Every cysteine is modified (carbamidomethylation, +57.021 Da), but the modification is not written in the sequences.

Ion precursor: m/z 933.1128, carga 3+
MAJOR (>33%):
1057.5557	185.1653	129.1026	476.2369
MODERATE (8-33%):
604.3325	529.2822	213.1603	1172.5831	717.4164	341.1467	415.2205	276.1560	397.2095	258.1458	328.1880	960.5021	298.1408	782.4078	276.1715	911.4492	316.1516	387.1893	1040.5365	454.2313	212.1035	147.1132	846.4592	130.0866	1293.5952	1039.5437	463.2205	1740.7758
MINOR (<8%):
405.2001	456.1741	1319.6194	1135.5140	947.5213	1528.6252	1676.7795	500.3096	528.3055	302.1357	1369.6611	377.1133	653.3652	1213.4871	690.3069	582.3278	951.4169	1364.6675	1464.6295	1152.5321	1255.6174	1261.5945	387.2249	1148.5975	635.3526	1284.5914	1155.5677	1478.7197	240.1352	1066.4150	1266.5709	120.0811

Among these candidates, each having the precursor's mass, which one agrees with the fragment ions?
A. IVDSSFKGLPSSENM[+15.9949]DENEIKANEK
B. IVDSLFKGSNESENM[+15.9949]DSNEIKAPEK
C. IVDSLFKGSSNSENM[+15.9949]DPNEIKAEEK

Answer: C

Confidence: 0.99
Peaks accounted for:
| m/z | ion |
|---|---|
| 147.1132 | y1 |
| 276.1560 | y2 |
| 405.2001 | y3 |
| 476.2369 | y4 |
| 604.3325 | y5 |
| 717.4164 | y6 |
| 846.4592 | y7 |
| 960.5021 | y8 |
| 1057.5557 | y9 |
| 529.2822 | y9^2 |
| 1172.5831 | y10 |
| 1319.6194 | y11 |
| 1135.5140 | y20^2 |
| 213.1603 | b2 |
| 328.1880 | b3 |
| 415.2205 | b4 |
| 528.3055 | b5 |
| 947.5213 | b9 |
| 1148.5975 | b11 |
| 1364.6675 | b13 |
| 1478.7197 | b14 |
| 1740.7758 | b16 |
| 1261.5945 | b23^2 |
| 129.1026 | y1-18 |
| 130.0866 | y1-17 |
| 258.1458 | y2-18 |
| 387.1893 | y3-18 |
| 1039.5437 | y9-18 |
| 1040.5365 | y9-17 |
| 1255.6174 | y11-64 |
| 1369.6611 | y12-64 |
| 397.2095 | b4-18 |
| 1676.7795 | b16-64 |
| 185.1653 | a2 |
| 387.2249 | a4 |
| 500.3096 | a5 |
| 212.1035 | internal PN |
| 276.1715 | internal FK |
| 298.1408 | internal DSL-18 |
| 302.1357 | internal VDS |
| 316.1516 | internal DSL |
| 341.1467 | internal PNE |
| 377.1133 | internal NM[+15.9949]D |
| 454.2313 | internal PNEI |
| 456.1741 | internal DPNE |
| 463.2205 | internal DSLF |
| 582.3278 | internal PNEIK |
| 653.3652 | internal PNEIKA |
| 120.0811 | immonium F |